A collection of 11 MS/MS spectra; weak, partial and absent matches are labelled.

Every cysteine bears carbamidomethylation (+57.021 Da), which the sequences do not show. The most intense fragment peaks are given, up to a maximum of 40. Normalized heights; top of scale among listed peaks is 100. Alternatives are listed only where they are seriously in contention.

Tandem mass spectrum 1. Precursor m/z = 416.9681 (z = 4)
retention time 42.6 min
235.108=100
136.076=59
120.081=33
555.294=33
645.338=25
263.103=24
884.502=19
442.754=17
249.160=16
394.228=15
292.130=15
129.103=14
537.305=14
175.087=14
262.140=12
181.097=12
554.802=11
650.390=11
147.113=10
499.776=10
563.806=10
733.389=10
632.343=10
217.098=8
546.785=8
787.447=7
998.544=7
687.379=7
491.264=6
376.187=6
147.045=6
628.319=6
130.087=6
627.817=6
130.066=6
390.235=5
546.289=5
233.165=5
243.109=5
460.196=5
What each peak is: 120.081 imm. F; 129.103 y1-H2O; 130.087 y1-NH3; 136.076 imm. Y; 147.113 y1; 235.108 a2; 243.109 internal QN; 262.140 y2; 263.103 b2; 292.130 internal YQ; 376.187 b3; 390.235 y3; 394.228 y6^2+; 442.754 y7^2+; 491.264 y8-NH3^2+; 499.776 y8^2+; 537.305 y4; 554.802 y9-H2O^2+; 555.294 y9-NH3^2+; 563.806 y9^2+; 645.338 y10^2+; 650.390 y5; 787.447 y6; 884.502 y7; 998.544 y8
Match: DFIYQNPHIFKDK
Conf.: 99%

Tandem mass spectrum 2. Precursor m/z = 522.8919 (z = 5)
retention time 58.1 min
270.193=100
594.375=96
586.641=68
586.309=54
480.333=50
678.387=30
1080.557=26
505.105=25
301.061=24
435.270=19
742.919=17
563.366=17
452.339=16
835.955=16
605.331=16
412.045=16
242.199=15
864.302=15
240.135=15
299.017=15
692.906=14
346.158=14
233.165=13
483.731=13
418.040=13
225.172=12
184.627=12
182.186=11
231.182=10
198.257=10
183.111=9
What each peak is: 242.199 a2; 270.193 b2; 435.270 y3; 452.339 a4; 480.333 b4; 563.366 y4; 586.309 y14^3+; 586.641 y14^3+ iso1; 594.375 b5; 678.387 y5; 1080.557 y8
Match: RLPLNFLSGEKFKECLDKFLR
Conf.: 90%

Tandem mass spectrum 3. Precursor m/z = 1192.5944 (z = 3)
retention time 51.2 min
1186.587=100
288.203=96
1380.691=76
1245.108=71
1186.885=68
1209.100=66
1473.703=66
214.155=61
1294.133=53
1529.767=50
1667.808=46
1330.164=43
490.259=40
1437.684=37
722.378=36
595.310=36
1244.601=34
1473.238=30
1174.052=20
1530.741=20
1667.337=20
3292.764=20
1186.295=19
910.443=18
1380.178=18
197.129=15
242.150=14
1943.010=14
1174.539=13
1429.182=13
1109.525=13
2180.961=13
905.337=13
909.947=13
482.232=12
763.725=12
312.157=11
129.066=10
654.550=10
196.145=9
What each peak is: 214.155 a2; 242.150 b2; 288.203 y2; 312.157 b3-NH3; 490.259 y4; 722.378 y12^2+; 909.947 y15^2+; 910.443 y15^2+ iso1; 1109.525 y19^2+; 1186.587 p-NH3^3+; 1209.100 y21^2+; 1244.601 y22^2+; 1245.108 y22^2+ iso1; 1294.133 y23^2+; 1380.178 y25^2+; 1380.691 y25^2+ iso1; 1429.182 y26-NH3^2+; 1437.684 y26^2+; 1473.238 y27^2+; 1529.767 y28^2+; 1667.337 y31^2+
Match: QISSTLADTAVAAQVNGEPYDLERPLETDSDLR picked at isotope +1
Conf.: 90%

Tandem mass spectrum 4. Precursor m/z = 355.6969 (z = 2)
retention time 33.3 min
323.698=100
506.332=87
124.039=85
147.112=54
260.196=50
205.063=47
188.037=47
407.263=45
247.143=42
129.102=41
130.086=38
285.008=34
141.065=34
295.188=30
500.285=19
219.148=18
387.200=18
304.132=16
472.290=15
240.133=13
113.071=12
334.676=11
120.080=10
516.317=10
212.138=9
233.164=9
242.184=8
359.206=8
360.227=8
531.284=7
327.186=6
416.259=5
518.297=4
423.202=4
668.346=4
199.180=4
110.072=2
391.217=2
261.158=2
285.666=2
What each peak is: 120.080 imm. F; 129.102 y1-H2O; 130.086 y1-NH3; 141.065 b2-CH4SO; 147.112 y1; 205.063 b2; 240.133 b3-CH4SO; 242.184 y2-H2O; 260.196 y2; 295.188 y5-CH4SO^2+; 304.132 b3; 323.698 p-CH4SO^2+; 327.186 y5^2+; 360.227 internal VFL; 387.200 b4-CH4SO; 407.263 y3; 500.285 b5-CH4SO; 506.332 y4
Match: GM[Oxidation]VFLK
Conf.: 99%

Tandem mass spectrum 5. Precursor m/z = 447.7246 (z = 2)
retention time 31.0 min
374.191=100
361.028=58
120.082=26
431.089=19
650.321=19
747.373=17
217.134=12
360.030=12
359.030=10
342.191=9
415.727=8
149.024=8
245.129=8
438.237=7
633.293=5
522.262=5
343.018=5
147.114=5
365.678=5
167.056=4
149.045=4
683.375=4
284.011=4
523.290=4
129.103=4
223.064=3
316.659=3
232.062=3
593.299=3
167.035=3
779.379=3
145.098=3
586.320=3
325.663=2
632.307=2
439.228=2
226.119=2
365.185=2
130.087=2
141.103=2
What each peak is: 120.082 imm. F; 129.103 y1-H2O; 130.087 y1-NH3; 147.114 y1; 217.134 a2; 226.119 internal PQ; 245.129 b2; 316.659 y5-H2O^2+; 325.663 y5^2+; 342.191 y6-CH4SO^2+; 365.185 y6-H2O^2+; 365.678 y6-NH3^2+; 374.191 y6^2+; 415.727 p-CH4SO^2+; 522.262 y4; 586.320 y5-CH4SO; 632.307 y5-H2O; 633.293 y5-NH3; 650.321 y5; 683.375 y6-CH4SO; 747.373 y6
Match: FPQEM[Oxidation]VK
Conf.: 98%

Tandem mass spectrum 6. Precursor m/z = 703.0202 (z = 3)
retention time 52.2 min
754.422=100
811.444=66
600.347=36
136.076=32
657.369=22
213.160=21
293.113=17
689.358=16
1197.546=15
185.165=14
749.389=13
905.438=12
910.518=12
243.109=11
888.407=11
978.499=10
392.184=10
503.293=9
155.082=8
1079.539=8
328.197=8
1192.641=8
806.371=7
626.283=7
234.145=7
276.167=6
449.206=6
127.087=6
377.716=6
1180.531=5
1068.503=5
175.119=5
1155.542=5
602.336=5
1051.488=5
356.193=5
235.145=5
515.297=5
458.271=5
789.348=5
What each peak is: 127.087 internal GP-CO; 136.076 imm. Y; 155.082 internal GP; 175.119 y1; 243.109 b3; 276.167 y2; 293.113 internal YE; 328.197 a4; 356.193 b4; 377.716 y8^2+; 392.184 internal VYE; 449.206 internal N[Deamidated]AYV; 503.293 y5; 600.347 y6; 626.283 b7-NH3; 657.369 y7; 754.422 y8; 789.348 b8-NH3; 806.371 b8; 811.444 y9; 888.407 b9-NH3; 905.438 b9; 910.518 y10; 1068.503 b10; 1197.546 b11
Match: AGNLTN[Deamidated]AYVYEVGPGPGGITR
Conf.: 98%

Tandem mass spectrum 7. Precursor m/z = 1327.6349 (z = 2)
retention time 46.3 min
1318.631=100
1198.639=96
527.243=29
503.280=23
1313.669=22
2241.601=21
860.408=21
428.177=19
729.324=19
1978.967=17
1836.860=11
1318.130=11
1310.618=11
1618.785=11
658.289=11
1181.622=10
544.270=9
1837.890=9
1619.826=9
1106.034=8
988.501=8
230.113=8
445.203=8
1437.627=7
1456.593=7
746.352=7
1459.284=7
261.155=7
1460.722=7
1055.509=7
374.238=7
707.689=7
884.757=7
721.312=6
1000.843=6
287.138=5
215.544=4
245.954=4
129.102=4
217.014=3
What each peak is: 129.102 y1-H2O; 230.113 internal TQ; 261.155 y2; 374.238 y3; 428.177 b4-NH3; 445.203 b4; 503.280 y4; 527.243 b5-NH3; 544.270 b5; 658.289 b6-NH3; 729.324 b7-NH3; 746.352 b7; 860.408 y7; 988.501 y8; 1055.509 y19^2+; 1181.622 y10-NH3; 1198.639 y10; 1313.669 y11; 1318.130 p-H2O^2+; 1318.631 p-NH3^2+; 1460.722 y12; 1618.785 y14; 1836.860 y16; 1978.967 y18
Match: QSTQVMAASMSAFDPLKNQDEINK picked at isotope +1
Conf.: 90%

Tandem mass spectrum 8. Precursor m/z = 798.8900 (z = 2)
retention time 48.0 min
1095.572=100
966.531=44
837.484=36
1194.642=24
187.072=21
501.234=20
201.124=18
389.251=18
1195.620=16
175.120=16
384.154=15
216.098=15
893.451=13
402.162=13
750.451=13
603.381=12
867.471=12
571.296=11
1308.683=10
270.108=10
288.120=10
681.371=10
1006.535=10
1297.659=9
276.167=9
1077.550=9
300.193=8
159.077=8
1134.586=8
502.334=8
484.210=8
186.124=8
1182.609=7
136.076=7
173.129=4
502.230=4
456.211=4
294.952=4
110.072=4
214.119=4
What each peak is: 159.077 a2; 175.120 y1; 186.124 internal NV-CO; 187.072 b2; 214.119 internal NV; 216.098 internal TN; 270.108 b3-H2O; 276.167 y2; 288.120 b3; 384.154 b4-H2O; 389.251 y3; 402.162 b4; 484.210 b5-NH3; 501.234 b5; 502.334 y4; 603.381 y5; 750.451 y6; 837.484 y7; 966.531 y8; 1077.550 y9-H2O; 1095.572 y9; 1194.642 y10; 1308.683 y11
Match: DATNVEESFTILTR picked at isotope +1
Conf.: 90%

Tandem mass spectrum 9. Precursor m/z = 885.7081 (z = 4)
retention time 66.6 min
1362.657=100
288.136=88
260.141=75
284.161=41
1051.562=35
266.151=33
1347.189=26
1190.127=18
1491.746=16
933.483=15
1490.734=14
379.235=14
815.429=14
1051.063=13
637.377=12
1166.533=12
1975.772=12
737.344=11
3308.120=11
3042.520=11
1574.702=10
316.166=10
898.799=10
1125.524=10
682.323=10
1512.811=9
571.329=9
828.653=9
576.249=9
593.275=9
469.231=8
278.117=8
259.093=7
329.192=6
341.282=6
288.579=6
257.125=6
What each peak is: 260.141 a2; 266.151 internal PVS-H2O; 278.117 internal YN; 284.161 internal PVS; 288.136 b2; 316.166 internal PAF; 593.275 internal PAFYN; 737.344 y6; 1051.063 y19^2+; 1166.533 y10; 1347.189 y24^2+; 1362.657 y12
Match: TWYPVSIPAFYNPVTSLLKPVGEKDTWSGMR
Conf.: 60%

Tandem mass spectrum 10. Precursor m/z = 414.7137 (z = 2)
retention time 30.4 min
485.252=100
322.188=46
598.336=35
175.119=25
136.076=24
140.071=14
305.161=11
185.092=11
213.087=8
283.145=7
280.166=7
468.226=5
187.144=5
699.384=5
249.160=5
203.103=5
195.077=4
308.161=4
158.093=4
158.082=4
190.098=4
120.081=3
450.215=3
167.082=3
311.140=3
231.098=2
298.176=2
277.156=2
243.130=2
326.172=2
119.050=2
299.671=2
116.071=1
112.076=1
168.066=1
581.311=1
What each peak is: 120.081 imm. F; 136.076 imm. Y; 158.093 y1-NH3; 175.119 y1; 203.103 a2; 213.087 b2-H2O; 231.098 b2; 249.160 internal IY-CO; 277.156 internal IY; 283.145 internal YF-CO; 299.671 y4^2+; 305.161 y2-NH3; 311.140 internal YF; 322.188 y2; 326.172 b3-H2O; 468.226 y3-NH3; 485.252 y3; 581.311 y4-NH3; 598.336 y4; 699.384 y5
Match: Q[Deamidated]TIYFR
Conf.: 99%

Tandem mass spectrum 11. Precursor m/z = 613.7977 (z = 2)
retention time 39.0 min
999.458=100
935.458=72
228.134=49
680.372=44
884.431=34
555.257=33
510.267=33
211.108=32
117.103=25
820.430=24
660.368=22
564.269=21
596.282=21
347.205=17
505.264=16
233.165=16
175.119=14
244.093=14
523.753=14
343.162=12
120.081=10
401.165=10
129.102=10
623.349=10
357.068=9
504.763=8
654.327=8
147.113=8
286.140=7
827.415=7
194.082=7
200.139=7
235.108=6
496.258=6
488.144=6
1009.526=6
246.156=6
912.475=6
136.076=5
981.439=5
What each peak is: 136.076 imm. Y; 175.119 y1; 200.139 a2; 211.108 b2-NH3; 228.134 b2; 244.093 internal QD; 246.156 y2; 343.162 b3; 347.205 y3; 510.267 y4; 555.257 y10-H2O^2+; 623.349 y5; 680.372 y6; 820.430 y8-CH4SO; 827.415 y7; 884.431 y8; 935.458 y9-CH4SO; 981.439 b9; 999.458 y9
Match: VQDGM[Oxidation]GLYTAR
Conf.: 99%

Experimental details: The specimen is from Homo sapiens. The digest was prepared with trypsin. Fragmentation was done with HCD.